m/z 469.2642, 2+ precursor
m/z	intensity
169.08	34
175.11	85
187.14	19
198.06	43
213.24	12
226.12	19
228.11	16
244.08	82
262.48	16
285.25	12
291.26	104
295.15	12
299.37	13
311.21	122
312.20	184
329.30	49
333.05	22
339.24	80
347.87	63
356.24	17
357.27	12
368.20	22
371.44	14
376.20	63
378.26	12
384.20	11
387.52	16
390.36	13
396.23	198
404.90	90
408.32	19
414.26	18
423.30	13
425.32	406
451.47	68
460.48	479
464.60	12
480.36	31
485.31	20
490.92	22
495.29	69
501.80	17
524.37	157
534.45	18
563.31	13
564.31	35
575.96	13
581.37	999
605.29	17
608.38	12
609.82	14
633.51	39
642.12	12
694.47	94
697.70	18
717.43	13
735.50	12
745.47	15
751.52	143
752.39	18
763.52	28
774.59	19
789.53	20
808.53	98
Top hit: EGGLGVLHR
Certainty: secure
Alternative assignments: none
Molecular formula: C40H68N14O12
Monoisotopic mass: 936.5141 Da
Backbone bonds with an ion: 8 of 8
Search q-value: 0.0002
Measured neutral mass: 936.514 Da
Residues the ladder does not order: none
Annotation: 169.08: b(2)-H2O | 175.11: y(1) | 244.08: b(3) | 291.26: y(5)++ | 312.20: y(2) | 329.30: a(4) | 339.24: b(4)-H2O | 347.87: y(6)++ | 376.20: y(7)++ | 396.23: b(5)-H2O | 404.90: y(8)++ | 425.32: y(3) | 460.48: precursor-H2O++ | 495.29: b(6)-H2O | 524.37: y(4) | 564.31: y(5)-NH3 | 581.37: y(5) | 694.47: y(6) | 751.52: y(7) | 752.39: y(7) isotope | 763.52: b(8) | 808.53: y(8)

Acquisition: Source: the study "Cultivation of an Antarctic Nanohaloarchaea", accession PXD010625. Experimental condition: run type: fraction series; organism: Candidatus Nanohaloarchaeum antarcticus with Halorubrum lacusprofundi (enrichment co-culture); material: cells (whole cell protein extract); extract: SDS-PAGE gel slice, in-gel trypsin digest; fraction: gel slice 52-95 kDa. The sample was digested using trypsin. Mass spectrometer used: Orbitrap Fusion Lumos. Fragment m/z values are accurate only to about 0.5.